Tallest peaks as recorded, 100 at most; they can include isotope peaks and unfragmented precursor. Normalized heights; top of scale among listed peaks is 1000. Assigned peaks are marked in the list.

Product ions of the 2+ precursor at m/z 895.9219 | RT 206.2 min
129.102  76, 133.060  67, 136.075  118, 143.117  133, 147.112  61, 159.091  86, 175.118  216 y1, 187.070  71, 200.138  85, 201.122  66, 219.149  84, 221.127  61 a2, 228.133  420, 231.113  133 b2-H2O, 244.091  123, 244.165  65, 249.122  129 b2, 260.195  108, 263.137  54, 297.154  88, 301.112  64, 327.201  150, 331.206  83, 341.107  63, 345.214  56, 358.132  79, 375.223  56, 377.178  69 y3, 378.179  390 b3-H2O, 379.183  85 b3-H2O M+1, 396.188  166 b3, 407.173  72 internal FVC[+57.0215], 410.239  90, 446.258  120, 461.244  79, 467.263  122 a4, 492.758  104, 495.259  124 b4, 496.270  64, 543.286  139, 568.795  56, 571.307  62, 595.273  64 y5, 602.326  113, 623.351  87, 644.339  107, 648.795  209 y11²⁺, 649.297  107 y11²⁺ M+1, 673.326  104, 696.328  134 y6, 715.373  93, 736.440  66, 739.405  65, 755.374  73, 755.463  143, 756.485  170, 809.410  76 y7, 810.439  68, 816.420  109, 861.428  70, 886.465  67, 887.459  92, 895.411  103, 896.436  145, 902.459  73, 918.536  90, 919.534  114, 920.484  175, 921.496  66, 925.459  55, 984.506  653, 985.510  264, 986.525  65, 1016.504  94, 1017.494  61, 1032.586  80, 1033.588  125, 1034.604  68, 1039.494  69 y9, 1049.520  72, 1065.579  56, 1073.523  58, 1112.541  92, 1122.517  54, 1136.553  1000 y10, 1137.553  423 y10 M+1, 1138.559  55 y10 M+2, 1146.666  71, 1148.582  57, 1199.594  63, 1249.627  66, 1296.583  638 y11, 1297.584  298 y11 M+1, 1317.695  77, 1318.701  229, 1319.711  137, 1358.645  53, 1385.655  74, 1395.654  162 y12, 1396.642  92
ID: FTFVC[+57.0215]PTEITAFSDR
Chance of being right: 0.99
Monoisotopic mass: 1789.8345 Da | Error: -2.9 ppm | Share of listed intensity explained: 38% | Bond coverage: 10 of 14 | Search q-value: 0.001 | Measured neutral mass: 1789.829 Da

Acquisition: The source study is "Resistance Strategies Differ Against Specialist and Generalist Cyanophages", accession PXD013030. Recorded for this sample: organism: Synechococcus; treatment: cyanophage infection. Protease: trypsin. Recorded with HCD fragmentation (instrument: Q Exactive).